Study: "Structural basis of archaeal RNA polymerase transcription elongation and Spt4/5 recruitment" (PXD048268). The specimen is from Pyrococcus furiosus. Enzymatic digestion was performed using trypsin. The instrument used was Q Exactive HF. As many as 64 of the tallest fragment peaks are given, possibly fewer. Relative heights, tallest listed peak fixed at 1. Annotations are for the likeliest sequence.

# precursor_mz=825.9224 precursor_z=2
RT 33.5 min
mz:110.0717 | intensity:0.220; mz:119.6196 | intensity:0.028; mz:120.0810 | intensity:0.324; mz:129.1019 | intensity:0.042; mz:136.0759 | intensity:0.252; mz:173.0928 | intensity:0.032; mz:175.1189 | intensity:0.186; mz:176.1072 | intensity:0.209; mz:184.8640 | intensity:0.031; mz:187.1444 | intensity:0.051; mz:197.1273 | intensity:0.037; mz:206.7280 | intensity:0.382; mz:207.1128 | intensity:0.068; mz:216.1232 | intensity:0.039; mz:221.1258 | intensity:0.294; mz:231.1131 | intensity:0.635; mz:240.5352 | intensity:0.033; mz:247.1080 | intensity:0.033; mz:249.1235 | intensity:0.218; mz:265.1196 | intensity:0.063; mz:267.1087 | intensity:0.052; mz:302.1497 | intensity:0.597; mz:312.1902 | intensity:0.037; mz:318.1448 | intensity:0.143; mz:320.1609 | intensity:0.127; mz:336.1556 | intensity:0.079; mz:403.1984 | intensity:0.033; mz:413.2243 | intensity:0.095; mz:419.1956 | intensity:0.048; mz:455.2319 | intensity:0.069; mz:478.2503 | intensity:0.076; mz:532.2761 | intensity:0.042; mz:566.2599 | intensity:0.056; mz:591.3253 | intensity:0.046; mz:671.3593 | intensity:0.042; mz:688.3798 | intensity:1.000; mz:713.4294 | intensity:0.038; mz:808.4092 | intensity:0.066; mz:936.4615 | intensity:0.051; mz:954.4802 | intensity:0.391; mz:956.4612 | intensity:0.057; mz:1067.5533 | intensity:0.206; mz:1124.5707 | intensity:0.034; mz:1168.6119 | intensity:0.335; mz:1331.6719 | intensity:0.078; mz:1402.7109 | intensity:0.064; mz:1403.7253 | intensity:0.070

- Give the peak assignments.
  175.12 [y1 +R] | 478.25 [y4 +TMA] | 591.33 [y5 +I] | 688.38 [y6 +P] | 413.22 [y7++ +H] | 954.48 [y8 +E] | 1067.55 [y9 +I] | 1168.61 [y10 +T] | 1331.67 [y11 +Y] | 1402.71 [y12 +A] | 249.12 [b2 +FT] | 320.16 [b3 +A] | 671.36 [y6-NH3] | 808.41 [y7-NH3] | 936.46 [y8-H2O] | 231.11 [b2-H2O] | 302.15 [b3-H2O] | 566.26 [b5-H2O] | 221.13 [a2] | 173.09 [internal TA] | 247.11 [internal YT-H2O] | 265.12 [internal YT] | 267.11 [internal EH] | 312.19 [internal PIT] | 318.14 [internal TAY-H2O] | 336.16 [internal TAY] | 110.07 [imm. H] | 120.08 [imm. F] | 136.08 [imm. Y] | 1403.73 [y12 13C]

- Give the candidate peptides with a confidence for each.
  FTAYTIEHPITMAR
Estimated confidence: confident

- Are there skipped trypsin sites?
  No site was missed.

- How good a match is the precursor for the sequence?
  The theoretical m/z is 825.9191, which gives an error of +4.0 ppm.

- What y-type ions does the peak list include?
  y1, y4, y5, y6, y7, y8, y9, y10, y11 and y12.